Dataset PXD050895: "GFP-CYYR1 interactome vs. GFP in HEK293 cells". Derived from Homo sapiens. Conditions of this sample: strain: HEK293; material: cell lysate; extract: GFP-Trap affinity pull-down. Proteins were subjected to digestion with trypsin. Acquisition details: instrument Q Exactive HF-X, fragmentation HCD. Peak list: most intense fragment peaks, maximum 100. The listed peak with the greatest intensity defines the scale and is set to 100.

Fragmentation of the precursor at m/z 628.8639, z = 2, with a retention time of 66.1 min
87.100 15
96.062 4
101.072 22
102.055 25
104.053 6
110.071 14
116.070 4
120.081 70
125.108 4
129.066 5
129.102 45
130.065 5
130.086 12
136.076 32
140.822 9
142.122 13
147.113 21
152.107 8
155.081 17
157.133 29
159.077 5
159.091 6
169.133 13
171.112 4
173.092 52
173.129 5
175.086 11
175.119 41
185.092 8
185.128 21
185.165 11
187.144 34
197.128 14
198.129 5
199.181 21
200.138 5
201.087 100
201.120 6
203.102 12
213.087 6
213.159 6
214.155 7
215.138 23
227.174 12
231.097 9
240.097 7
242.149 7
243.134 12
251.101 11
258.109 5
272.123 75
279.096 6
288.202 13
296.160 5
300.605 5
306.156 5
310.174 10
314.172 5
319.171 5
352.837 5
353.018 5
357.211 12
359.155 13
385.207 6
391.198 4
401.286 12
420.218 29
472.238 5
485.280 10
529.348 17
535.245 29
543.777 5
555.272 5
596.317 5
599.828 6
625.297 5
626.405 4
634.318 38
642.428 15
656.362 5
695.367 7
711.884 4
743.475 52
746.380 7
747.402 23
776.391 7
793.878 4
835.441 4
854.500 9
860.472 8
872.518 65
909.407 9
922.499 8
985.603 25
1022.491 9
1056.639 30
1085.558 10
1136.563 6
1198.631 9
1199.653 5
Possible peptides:
  AEALETLQIIR | 0.99
Modified residues: none; Molecular formula: C55H97N15O18; Theoretical neutral mass: 1255.7136 Da; Error: -0.3 ppm; Bond coverage: 9 of 10; Protein: DNA repair protein RAD51 homolog 3 (RAD51C, O43502); Neutral mass: 1255.713 Da; Order not fixed by the main ion series: A1-E2
Ion assignments: 101.072 = imm(Q), 102.055 = imm(E), 173.092 = a2, 175.119 = y1, 201.087 = b2, 272.123 = b3, 288.202 = y2, 296.160 = int EAL-H2O, 314.172 = int EAL, 357.211 = a4, 385.207 = b4, 401.286 = y3, 472.238 = int ETLQ, 529.348 = y4, 642.428 = y5, 743.475 = y6, 854.500 = y7-H2O, 872.518 = y7, 985.603 = y8, 1056.639 = y9
Likely co-fragmented peptide: FKNENFEIIIVDTSGR [z=3] - 319.171 = y3, 420.218 = y4, 535.245 = y5, 634.318 = y6, 747.402 = y7, 909.407 = b7, 1022.491 = b8